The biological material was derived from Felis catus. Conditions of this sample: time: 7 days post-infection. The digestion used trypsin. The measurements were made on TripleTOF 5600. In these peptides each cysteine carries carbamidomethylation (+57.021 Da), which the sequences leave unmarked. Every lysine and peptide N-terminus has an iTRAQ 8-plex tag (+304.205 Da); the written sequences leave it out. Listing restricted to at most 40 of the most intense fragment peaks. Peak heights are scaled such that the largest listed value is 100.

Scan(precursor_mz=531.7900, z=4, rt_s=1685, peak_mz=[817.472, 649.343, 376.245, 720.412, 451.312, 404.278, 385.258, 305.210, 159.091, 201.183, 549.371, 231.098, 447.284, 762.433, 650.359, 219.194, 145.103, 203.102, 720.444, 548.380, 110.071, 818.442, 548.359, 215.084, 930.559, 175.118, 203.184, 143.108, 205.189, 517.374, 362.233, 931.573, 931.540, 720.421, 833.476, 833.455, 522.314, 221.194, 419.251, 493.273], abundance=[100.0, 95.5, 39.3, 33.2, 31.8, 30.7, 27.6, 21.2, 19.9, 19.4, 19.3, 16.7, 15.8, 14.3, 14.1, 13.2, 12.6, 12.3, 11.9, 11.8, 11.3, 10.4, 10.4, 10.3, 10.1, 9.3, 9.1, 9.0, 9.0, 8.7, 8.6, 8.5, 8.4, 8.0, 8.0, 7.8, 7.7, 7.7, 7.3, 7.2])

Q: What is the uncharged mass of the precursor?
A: Neutral mass = 4 × (m/z − 1.00728) = 2123.131 Da.

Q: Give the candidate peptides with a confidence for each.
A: AASDIAMTELPPTHPIR
Estimated confidence: almost certain, 99%

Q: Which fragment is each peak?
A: imm H at 110.071 | y1 at 175.118 | internal TE-CO at 203.102 | internal TE at 231.098 | tag ion at 305.210 | b1 at 376.245 | y3 at 385.258 | b2 at 447.284 | y4 at 522.314 | b4 at 649.343 | y6 at 720.412 | b5 at 762.433 | y7 at 817.472 | b6 at 833.476 | y8 at 930.559